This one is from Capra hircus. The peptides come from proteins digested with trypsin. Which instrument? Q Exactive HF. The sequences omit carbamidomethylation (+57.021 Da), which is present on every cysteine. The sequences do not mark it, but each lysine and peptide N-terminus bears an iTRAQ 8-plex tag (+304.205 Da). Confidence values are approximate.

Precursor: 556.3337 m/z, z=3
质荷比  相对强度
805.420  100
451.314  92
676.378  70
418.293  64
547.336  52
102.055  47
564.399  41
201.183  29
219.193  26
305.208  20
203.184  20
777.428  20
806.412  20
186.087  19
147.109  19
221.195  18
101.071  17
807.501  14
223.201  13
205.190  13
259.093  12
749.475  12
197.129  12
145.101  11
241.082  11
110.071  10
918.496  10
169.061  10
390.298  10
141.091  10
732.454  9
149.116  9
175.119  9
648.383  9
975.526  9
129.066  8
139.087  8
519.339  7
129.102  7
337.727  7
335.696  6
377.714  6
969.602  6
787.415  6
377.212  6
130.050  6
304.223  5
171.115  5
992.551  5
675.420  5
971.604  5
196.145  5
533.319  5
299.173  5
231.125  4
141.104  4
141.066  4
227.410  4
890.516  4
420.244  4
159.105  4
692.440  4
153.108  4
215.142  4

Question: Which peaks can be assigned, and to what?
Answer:
y1 +K	451.314
y2 +L	564.399
y4 +GQ	749.475
b1 +L	418.293
b2 +E	547.336
b3 +E	676.378
b4 +E	805.420
b5 +L	918.496
b6 +G	975.526
y4-NH3	732.454
b4-H2O	787.415
a1	390.298
a2	519.339
a3	648.383
a4	777.428
internal-GQ	186.087
internal-EE-H2O	241.082
internal-EE	259.093
imm Q	101.071
imm E	102.055

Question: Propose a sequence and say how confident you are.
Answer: LEEELGQLK [0.99]

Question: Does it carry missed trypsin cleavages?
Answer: Missed sites: 0.

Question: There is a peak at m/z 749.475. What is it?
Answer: The ion y4 gives the peak at m/z 749.475; it corresponds to the last 4 residues (GQLK), charge 1+.

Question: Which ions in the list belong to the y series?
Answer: y1, y2 and y4.

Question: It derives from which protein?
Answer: Cytoskeleton associated protein 4 (CKAP4, A0A452FAH1), residues 363 to 371 (other genes whose proteins hold it: 1).